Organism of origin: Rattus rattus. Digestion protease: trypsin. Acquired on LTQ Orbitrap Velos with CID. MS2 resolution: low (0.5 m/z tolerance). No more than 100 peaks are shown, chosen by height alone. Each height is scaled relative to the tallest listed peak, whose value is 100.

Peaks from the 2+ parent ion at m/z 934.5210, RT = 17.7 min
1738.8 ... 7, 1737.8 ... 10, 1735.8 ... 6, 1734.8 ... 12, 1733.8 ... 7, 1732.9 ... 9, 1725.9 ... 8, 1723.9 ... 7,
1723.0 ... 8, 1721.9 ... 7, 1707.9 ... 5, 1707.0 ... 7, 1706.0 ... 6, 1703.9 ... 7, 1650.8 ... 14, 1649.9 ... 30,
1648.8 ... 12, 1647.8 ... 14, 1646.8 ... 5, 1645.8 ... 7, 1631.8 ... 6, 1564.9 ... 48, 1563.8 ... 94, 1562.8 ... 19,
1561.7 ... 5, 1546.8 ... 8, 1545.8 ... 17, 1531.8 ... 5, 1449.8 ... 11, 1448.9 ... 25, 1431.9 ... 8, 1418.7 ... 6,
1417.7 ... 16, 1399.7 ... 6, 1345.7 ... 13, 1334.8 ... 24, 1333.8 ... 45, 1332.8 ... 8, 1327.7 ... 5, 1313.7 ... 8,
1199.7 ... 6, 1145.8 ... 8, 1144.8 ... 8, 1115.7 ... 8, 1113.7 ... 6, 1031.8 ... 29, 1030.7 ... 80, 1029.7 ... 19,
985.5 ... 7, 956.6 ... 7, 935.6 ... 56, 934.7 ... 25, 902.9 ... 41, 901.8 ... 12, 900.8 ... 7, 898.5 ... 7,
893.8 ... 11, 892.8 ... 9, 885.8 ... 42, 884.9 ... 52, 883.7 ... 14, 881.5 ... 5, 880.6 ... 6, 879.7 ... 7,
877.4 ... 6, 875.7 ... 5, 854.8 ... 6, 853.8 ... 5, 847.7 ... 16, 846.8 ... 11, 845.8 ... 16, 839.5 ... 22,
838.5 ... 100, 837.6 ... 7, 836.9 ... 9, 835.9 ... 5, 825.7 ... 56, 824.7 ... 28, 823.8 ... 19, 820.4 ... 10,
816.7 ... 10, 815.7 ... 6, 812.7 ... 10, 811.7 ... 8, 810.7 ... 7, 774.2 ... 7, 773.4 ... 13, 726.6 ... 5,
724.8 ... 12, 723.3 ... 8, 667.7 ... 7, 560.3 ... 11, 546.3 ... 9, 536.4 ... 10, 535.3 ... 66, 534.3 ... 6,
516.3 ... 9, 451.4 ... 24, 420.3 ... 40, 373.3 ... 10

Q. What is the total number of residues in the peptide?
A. The peptide is 8 residues long.

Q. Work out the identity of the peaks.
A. 420.3 (b1); 451.4 (y1); 535.3 (b2); 536.4 (b2 13C); 667.7 (y6++); 723.3 (b4); 820.4 (b5-H2O); 838.5 (b5); 839.5 (b5 13C); 883.7 (y2); 985.5 (b6); 1030.7 (y3); 1031.8 (y3 13C); 1145.8 (y4); 1333.8 (y6); 1334.8 (y6 13C); 1399.7 (b7-H2O); 1417.7 (b7); 1418.7 (b7 13C); 1431.9 (y7-NH3); 1448.9 (y7); 1449.8 (y7 13C)

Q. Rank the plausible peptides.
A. (+304.21)-DDSTDFK(+304.21)K(+304.21)
Reliability: 90%

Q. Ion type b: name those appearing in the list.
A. b1, b2, b4, b5, b6 and b7.